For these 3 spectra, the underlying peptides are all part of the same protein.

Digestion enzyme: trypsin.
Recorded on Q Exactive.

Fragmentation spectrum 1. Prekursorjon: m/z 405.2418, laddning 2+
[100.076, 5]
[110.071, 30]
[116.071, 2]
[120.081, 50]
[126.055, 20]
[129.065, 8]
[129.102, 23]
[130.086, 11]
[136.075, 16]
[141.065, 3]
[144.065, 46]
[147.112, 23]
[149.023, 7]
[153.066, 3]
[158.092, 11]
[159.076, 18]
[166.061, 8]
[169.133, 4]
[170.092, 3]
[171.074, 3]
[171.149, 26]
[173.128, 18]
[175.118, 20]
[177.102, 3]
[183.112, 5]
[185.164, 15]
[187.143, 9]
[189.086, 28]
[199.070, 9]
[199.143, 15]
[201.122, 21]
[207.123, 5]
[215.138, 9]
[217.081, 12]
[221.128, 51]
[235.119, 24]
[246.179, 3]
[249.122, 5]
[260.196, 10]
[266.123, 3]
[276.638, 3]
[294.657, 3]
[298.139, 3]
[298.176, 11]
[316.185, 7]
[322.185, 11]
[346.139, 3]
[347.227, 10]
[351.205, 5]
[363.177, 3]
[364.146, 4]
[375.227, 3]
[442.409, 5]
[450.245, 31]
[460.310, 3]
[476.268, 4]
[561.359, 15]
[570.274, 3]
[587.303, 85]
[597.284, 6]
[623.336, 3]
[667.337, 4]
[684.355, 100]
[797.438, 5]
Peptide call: TFTITVK
Est. probability: 98%
Ions assigned:
120.081,Imm-F
129.102,y1-H2O
130.086,y1-NH3
147.112,y1
221.128,a2
246.179,y2
249.122,b2
347.227,y3
460.310,y4
561.359,y5
Apparently also in the isolation window: DTVVLPHQFR, charge 3, m/z 404.56; its peaks: y1 175.118, b2 217.081, y2 322.185, y3 450.245, y4 587.303, y5 684.355, y6 797.438

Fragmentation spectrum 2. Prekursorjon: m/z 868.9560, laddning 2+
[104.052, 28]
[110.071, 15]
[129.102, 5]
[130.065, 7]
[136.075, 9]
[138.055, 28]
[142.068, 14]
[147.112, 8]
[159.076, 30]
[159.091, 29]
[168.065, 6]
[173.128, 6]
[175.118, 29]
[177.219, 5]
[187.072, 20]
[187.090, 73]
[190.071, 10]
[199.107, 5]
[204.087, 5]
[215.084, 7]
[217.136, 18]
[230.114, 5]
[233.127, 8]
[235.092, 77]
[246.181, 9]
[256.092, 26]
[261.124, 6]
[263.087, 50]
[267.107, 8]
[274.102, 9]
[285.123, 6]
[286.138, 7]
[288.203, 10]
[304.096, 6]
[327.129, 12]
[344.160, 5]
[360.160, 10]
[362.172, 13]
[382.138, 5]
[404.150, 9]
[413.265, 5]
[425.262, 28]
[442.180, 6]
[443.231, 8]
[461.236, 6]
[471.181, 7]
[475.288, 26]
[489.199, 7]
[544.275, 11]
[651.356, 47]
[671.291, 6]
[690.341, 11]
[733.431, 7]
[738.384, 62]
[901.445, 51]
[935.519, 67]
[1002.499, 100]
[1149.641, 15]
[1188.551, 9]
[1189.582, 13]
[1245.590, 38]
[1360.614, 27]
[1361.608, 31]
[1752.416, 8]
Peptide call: DASAGSVTLPYTVTQVK
Est. probability: 99%
Ions assigned:
129.102,y1-H2O
136.075,Imm-Y
147.112,y1
159.076,a2
187.072,b2
230.114,ASA internal
246.181,y2
256.092,b3-H2O
274.102,b3
327.129,b4-H2O
344.160,PYT-H2O internal
362.172,PYT internal
461.236,PYTV internal
471.181,b6-H2O
475.288,y4
489.199,b6
671.291,b8-H2O
690.341,PYTVTQ internal
935.519,y8
1149.641,y10
Apparently also in the isolation window: MMIDGWTYSPEHLR, charge 2, m/z 868.40; its peaks: y1 175.118, b2 263.087, y2 288.203, y3 425.262, y5 651.356, y6 738.384, y8 1002.499

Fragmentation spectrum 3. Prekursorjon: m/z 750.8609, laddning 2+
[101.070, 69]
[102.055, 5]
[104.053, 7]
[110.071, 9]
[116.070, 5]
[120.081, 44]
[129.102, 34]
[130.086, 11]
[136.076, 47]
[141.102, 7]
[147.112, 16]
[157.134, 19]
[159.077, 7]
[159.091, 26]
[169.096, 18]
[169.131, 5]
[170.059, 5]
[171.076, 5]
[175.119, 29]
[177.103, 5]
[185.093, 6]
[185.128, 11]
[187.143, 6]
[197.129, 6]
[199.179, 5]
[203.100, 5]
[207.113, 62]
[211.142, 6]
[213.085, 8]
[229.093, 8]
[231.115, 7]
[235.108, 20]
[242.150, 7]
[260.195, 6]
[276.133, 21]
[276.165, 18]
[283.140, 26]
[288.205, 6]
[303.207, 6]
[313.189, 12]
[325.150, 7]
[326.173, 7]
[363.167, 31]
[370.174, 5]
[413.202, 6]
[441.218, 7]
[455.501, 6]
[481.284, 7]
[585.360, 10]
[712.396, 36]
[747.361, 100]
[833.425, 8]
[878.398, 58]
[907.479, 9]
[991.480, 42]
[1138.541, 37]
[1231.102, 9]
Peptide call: SFQFIMPSASETR
Est. probability: 99%
Ions assigned:
101.070,Imm-Q
102.055,Imm-E
104.053,Imm-M
120.081,Imm-F
159.077,SA internal
175.119,y1
185.093,PS internal
207.113,a2
235.108,b2
276.133,FQ internal
276.165,y2
363.167,b3
747.361,y7
878.398,y8
991.480,y9
1138.541,y10

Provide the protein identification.
Polymorphic outer membrane protein (HMPREF9195_02318, A0AA87NPX1, Treponema medium).